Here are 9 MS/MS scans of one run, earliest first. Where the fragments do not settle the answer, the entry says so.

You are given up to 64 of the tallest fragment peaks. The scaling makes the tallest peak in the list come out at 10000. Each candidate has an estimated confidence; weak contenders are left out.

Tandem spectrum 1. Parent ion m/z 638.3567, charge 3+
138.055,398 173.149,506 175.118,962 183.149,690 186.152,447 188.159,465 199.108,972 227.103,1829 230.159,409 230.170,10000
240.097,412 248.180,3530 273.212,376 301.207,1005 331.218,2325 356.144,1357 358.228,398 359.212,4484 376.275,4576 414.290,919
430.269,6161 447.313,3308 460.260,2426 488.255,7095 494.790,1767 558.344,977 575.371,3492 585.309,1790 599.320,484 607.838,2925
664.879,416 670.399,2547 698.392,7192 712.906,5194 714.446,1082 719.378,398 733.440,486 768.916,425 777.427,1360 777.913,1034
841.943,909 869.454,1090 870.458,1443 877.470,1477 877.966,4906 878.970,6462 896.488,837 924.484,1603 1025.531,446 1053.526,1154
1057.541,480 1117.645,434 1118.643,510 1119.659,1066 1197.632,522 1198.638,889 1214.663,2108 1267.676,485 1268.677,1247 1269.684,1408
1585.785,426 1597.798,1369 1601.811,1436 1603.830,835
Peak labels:
ion	m/z
y1 +K(tmt)	376.275
y2 +A	447.313
y3 +Q	575.371
y5^2 +QR	430.269
y6^2 +E	494.790
y8 +PE	1214.663
y8^2	607.838
y10^2 +PL	712.906
y11^2 +E	777.427
b1 +(tmt)-E	359.212
b2 +E	488.255
b3 +P	585.309
b4 +L	698.392
b6 +PE	924.484
b7 +E	1053.526
y3-17	558.344
y4-17	714.446
y8-17	1197.632
y8-17^2	599.320
y11-17^2	768.916
a1	331.218
a2	460.260
a4	670.399
a6	896.488
a7	1025.531
int(EP-28)	199.108
int(EP)	227.103
int(PEE)	356.144
tag ion	230.170
y8-17 iso1	1198.638
Top candidate: (tmt)-EEPLPEEQRQAK(tmt) selected as M+1 (firm, 99%)
Cleavages seen: 9 of 11 | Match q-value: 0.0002

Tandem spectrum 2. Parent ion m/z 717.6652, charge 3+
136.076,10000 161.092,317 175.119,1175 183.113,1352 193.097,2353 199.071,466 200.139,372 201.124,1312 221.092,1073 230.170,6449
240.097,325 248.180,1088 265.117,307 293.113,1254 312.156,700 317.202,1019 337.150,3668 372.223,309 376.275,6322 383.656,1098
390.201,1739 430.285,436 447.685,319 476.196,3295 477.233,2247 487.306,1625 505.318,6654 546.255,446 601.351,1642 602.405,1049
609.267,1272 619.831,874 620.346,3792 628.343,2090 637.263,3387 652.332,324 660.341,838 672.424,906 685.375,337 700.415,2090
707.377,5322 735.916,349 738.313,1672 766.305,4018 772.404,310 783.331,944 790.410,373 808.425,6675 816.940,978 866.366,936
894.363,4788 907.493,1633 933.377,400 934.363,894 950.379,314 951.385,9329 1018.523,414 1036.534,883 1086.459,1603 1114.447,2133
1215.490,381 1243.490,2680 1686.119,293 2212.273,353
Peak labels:
ion	m/z
y1 +K(tmt)	376.275
y2 +E	505.318
y3 +D	620.346
y4 +S	707.377
y5 +T	808.425
y6 +V	907.493
y7 +E	1036.534
b1 +(tmt)-C(cam)	390.201
b2 +S	477.233
b3 +C(cam)	637.263
b4 +E	766.305
b5 +Q	894.363
b6 +G	951.385
b7 +Y	1114.447
b8 +E	1243.490
y2-18	487.306
y5-18	790.410
y7-18	1018.523
b6-18	933.377
b6-17	934.363
a3	609.267
a4	738.313
a5	866.366
a7	1086.459
a8	1215.490
int(VT-18)	183.113
int(GY-28)	193.097
int(VT)	201.124
int(GY)	221.092
int(YE-28)	265.117
int(YE)	293.113
immonium Y	136.076
tag ion	230.170
Top candidate: (tmt)-C(cam)SC(cam)EQGYEVTSDEK(tmt) selected as M+1 (firm, 99%)
Cleavages seen: 13 of 13 | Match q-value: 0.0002

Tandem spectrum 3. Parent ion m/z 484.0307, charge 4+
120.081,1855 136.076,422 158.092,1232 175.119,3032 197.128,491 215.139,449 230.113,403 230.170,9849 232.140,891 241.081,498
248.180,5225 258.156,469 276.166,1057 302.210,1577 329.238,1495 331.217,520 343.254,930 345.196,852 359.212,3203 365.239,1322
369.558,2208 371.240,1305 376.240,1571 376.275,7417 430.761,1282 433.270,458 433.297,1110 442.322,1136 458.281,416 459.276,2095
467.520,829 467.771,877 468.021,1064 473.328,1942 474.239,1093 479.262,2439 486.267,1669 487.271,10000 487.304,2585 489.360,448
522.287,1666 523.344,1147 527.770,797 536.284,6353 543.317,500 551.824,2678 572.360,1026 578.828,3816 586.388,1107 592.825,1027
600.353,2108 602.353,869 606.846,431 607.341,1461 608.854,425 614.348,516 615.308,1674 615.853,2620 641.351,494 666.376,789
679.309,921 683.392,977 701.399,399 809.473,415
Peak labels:
ion	m/z
y1 +K(tmt)	376.275
y3^2 +AR	302.210
y5^2 +QE	430.761
y6^2 +L	487.304
y7^2 +E	551.824
y8^2 +Q	615.853
y9^2 +T	666.376
b1 +(tmt)-E	359.212
b2 +Q	487.271
b3 +L	600.353
b4 +T	701.399
y3-17	586.388
y8-18^2	606.846
y8-17^2	607.341
b4-18	683.392
a1	331.217
a2	459.276
a3	572.360
tag ion	230.170
Top candidate: (tmt)-EQLTQELQEARK(tmt) selected as M+2 (firm, 99%)
Cleavages seen: 9 of 11 | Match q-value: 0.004

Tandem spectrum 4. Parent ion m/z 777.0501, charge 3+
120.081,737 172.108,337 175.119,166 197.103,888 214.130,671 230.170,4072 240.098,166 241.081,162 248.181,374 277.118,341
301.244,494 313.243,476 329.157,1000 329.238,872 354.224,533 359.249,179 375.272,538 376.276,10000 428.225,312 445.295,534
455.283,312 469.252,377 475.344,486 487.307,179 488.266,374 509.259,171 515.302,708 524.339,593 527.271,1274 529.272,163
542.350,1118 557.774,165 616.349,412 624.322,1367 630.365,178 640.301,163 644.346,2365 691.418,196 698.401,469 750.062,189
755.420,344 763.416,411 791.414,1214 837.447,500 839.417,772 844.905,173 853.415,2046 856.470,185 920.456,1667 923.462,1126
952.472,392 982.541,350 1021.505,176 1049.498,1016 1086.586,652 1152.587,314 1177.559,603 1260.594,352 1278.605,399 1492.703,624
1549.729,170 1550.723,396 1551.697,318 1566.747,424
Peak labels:
ion	m/z
y1 +K(tmt)	376.276
y2 +C(triox)	527.271
y3 +P	624.322
y5 +GR	837.447
y6 +D	952.472
y8 +TV	1152.587
b1 +(tmt)-V	329.238
b3 +GE	515.302
b4 +E	644.346
b5 +F	791.414
b6 +E	920.456
b7 +E	1049.498
b8 +Q	1177.559
b9 +T	1278.605
b11 +VD	1492.703
b12 +G	1549.729
b13^2 +R	853.415
y1-17	359.249
y2-18	509.259
b9-18	1260.594
b13-17^2	844.905
a1	301.244
a3	487.307
a4	616.349
a5	763.416
a7	1021.505
int(GR)	214.130
int(EF)	277.118
int(DGR)	329.157
int(VDGR)	428.225
immonium F	120.081
tag ion	230.170
Top candidate: (tmt)-VGEEFEEQTVDGRPC(triox)K(tmt) (good, 90%)
Cleavages seen: 14 of 15 | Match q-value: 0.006

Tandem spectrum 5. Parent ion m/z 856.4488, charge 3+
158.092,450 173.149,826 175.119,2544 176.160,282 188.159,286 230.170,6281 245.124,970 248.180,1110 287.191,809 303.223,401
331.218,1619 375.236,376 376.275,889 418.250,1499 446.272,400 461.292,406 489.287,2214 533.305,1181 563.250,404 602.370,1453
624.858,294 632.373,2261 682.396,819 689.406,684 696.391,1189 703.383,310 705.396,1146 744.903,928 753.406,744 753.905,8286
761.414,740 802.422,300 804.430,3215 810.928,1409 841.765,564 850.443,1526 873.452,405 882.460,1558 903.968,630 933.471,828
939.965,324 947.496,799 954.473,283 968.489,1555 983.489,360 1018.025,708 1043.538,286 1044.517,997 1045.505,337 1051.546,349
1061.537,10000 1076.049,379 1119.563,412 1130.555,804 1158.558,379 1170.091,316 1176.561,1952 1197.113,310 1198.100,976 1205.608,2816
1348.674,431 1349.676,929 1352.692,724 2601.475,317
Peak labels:
ion	m/z
y1 +R	175.119
y3 +LS	375.236
y4 +A	446.272
y5 +S	533.305
y6 +V	632.373
y7 +E	761.414
y8 +W	947.496
y9 +N	1061.537
y10 +N(deam)	1176.561
y13^2 +ETK(tmt)	882.460
y14^2 +D	939.965
y15^2 +S	983.489
b1 +(tmt)-T	331.218
b2 +S	418.250
b3 +A	489.287
b4 +L	602.370
b5 +S	689.406
b6 +D	804.430
b7 +E	933.471
b9^2 +TK(tmt)	696.391
b10^2 +N(deam)	753.905
b11^2 +N	810.928
b12^2 +W	903.968
b13^2 +E	968.489
b14^2 +V	1018.025
b18^2	1197.113
y1-17	158.092
y2-17	245.124
y9-17	1044.517
y10-18	1158.558
y13-18^2	873.452
b10-18^2	744.903
b11-17^2	802.422
a1	303.223
a3	461.292
prec-18^3	850.443
int(DETK(tmt))	703.383
tag ion	230.170
Top candidate: (tmt)-TSALSDETK(tmt)N(deam)NWEVSALSR (firm, 99%)
Cleavages seen: 16 of 18 | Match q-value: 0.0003

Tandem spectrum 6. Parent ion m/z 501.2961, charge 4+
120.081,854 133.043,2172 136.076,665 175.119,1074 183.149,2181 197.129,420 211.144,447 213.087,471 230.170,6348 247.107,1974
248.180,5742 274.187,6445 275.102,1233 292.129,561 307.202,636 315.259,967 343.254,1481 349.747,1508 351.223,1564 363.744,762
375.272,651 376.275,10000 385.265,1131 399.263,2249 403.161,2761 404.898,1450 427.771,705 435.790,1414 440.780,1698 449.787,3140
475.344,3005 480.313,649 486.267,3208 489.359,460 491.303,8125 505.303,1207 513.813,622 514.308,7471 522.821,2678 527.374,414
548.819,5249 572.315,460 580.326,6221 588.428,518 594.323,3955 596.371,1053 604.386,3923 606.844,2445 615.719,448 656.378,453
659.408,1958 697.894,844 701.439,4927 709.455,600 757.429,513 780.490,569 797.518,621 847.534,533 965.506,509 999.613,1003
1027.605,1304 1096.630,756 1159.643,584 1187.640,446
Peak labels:
ion	m/z
y1 +K(tmt)	376.275
y2 +D	491.303
y3 +L	604.386
y4 +P	701.439
y4^2	351.223
b3^2 +(tmt)-RLN	307.202
b4^2 +L	363.744
b5 +A	797.518
b5^2	399.263
b6^2 +T	449.787
b7 +E	1027.605
b7^2	514.308
b8 +C(cam)	1187.640
b8^2	594.323
b3-17	596.371
b4-17	709.455
b5-17	780.490
b6-18^2	440.780
b7-18^2	505.303
a7	999.613
a8	1159.643
int(LP-28)	183.149
int(LP)	211.144
int(EC(cam)L)	403.161
immonium C(cam)	133.043
tag ion	230.170
Top candidate: (tmt)-RLNLATEC(cam)LPLDK(tmt) selected as M+1 (firm, 99%)
Cleavages seen: 10 of 12 | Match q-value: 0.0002

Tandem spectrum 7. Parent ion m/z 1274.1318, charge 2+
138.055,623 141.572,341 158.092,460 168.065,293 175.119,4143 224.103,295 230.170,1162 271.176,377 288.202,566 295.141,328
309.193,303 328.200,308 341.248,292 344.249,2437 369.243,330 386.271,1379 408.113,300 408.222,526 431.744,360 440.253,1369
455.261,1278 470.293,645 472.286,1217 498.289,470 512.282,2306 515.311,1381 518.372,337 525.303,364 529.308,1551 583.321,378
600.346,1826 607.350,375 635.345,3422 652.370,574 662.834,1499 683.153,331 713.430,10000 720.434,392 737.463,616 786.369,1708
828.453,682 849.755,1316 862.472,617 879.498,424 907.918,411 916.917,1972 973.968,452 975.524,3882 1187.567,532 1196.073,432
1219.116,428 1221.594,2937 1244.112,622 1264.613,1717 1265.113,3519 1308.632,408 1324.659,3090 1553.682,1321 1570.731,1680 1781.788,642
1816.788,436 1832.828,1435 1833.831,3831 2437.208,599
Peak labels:
ion	m/z
y1 +R	175.119
y2 +I	288.202
y4 +PS	472.286
y5 +G	529.308
y6 +A	600.346
y7 +I	713.430
y8 +D	828.453
y9 +F	975.524
y11 +MD	1221.594
y14 +GC(cam)D	1553.682
b1 +(tmt)-R	386.271
b2 +E	515.311
b3 +H	652.370
b5 +IN	879.498
b9	1324.659
b11 +MD	1570.731
b13 +FD	1832.828
b13^2	916.917
y1-17	158.092
y2-17	271.176
y4-17	455.261
y5-17	512.282
y6-17	583.321
b2-17	498.289
b3-17	635.345
b5-17	862.472
b13-18^2	907.918
prec-17^2	1264.613
tag ion	230.170
prec-17^2 iso1	1265.113
b13 iso1	1833.831
Top candidate: (tmt)-REHINLGC(cam)DMDFDIAGPSIR selected as M+2 (firm, 99%)
Cleavages seen: 14 of 19 | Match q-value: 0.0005

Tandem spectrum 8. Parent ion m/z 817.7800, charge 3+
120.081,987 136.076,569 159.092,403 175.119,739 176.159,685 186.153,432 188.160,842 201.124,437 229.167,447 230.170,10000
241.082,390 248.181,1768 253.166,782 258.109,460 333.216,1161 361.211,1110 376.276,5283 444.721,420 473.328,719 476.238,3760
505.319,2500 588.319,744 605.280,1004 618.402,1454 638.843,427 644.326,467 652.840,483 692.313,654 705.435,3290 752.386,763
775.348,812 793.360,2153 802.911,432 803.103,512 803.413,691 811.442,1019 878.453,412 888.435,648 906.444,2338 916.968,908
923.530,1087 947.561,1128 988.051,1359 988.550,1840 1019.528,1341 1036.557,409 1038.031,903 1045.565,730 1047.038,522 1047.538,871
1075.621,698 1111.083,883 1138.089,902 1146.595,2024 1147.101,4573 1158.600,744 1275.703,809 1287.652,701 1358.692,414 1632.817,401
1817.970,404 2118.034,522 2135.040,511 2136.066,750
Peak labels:
ion	m/z
y1 +K(tmt)	376.276
y2 +E	505.319
y2^2	253.166
y3 +L	618.402
y4 +S	705.435
y6 +EL	947.561
y7 +Q	1075.621
y9 +EA	1275.703
y14^2	923.530
y15^2 +E	988.051
y16^2 +D	1045.565
b1 +(tmt)-M	361.211
b2 +D	476.238
b3 +E	605.280
b4 +S	692.313
b5 +T	793.360
b6 +L	906.444
b7 +L	1019.528
b8^2 +R	588.319
b9^2 +E	652.840
b11^2 +AQ	752.386
b12 +E	1632.817
b14^2 +LS	916.968
b16^2 +LE	1038.031
y16-18^2	1036.557
b5-18	775.348
b6-18	888.435
b8-17	1158.600
b9-17	1287.652
b9-17^2	644.326
b10-17	1358.692
a1	333.216
a6	878.453
prec-18^3	811.442
int(LS)	201.124
int(QE)	258.109
tag ion	230.170
y15^2 iso1	988.550
Top candidate: (tmt)-MDESTLLREAQELSLEK(tmt) selected as M+1 (firm, 99%)
Cleavages seen: 16 of 16 | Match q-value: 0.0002

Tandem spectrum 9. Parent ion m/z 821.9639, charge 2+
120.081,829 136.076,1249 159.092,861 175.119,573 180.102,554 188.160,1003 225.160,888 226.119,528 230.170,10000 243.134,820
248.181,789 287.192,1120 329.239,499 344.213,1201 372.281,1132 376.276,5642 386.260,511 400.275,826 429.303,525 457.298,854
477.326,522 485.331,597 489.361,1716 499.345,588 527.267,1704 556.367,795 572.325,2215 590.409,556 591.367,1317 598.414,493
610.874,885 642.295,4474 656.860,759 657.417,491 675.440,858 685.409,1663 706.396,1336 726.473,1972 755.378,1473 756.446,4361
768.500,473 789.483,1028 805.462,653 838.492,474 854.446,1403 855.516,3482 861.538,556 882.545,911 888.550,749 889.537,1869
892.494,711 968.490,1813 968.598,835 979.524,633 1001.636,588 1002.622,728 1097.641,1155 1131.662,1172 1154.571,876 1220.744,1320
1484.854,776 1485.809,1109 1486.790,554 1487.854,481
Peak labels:
ion	m/z
y1 +K(tmt)	376.276
y2 +L	489.361
y3 +W	675.440
y4 +N	789.483
y5 +V	888.550
y6 +I	1001.636
b3 +(tmt)-EAD(-h2o)	527.267
b4 +D	642.295
b5 +I	755.378
b6 +V	854.446
b7 +N	968.490
b8 +W	1154.571
immonium W	159.092
tag ion	230.170
Top candidate: (tmt)-EAD(-h2o)DIVNWLK(tmt) (tentative, 60%) or (tmt)-E(-h2o)ADDIVNWLK(tmt) (speculative, 30%)
Positional isomers that this scan does not fully resolve.

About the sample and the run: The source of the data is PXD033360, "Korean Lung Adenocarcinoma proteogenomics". Origin (species): Homo sapiens. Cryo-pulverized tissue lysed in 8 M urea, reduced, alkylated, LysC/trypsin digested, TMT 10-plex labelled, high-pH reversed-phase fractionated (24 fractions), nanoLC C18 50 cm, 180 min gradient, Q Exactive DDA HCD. Sample conditions: material: lung tissue; clinical group: never-smoker lung adenocarcinoma without EGFR or ALK alteration; extract: tryptic peptides, high-pH reversed-phase fraction, global proteome; fraction: 7. Digested with trypsin. Instrument used: Q Exactive. Fragmentation used: HCD.